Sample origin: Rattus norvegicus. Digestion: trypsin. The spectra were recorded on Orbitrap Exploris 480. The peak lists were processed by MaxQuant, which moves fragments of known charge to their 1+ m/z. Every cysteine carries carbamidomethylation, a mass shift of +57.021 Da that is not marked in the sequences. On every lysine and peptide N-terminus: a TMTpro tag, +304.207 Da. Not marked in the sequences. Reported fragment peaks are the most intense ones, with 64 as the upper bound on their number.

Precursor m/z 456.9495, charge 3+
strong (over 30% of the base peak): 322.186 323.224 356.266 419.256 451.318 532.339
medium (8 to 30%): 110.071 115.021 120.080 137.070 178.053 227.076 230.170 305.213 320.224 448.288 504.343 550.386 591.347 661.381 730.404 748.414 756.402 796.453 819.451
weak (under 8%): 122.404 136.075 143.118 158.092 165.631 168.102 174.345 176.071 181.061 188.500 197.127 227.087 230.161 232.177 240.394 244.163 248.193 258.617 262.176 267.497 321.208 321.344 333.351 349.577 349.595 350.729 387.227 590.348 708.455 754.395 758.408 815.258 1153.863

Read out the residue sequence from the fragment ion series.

In neutral form, the 3+ precursor at m/z 456.9495 has a mass of 1367.827 Da.

We read the y series from the C-terminus, starting from water plus a proton (19.018):
y1 451.318: +432.300 = K(+304.21)
y2 550.386: +99.068 = V
y4 708.455: +158.069 = a gap (could be A + S, or G + T, in either order)
End of the y ladder to MH+: 660.38 = a gap that this step does not resolve

With a proton (1.007) as the starting point, the b ladder from the N-terminus reads:
b1 419.256: +418.249 = N with the terminal +304.21
b2 532.339: +113.083 = L/I
b3 661.381: +129.042 = E
b4 748.414: +87.033 = S
b5 819.451: +71.037 = A
Step from the final b ion to the whole peptide (MH+ - H2O): 531.37 = a gap (could be K(+304.21) + V, in either order)

The spectrum is assigned to NLESAVK, calculated mass 1367.827 Da. The masses do not tell L from I, so that choice is not read from the ladders.

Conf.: very high
Assignments: 305.213 = tag ion; 419.256 = b1; 451.318 = y1; 504.343 = a2; 532.339 = b2; 550.386 = y2; 661.381 = b3; 708.455 = y4; 730.404 = b4-H2O; 748.414 = b4; 819.451 = b5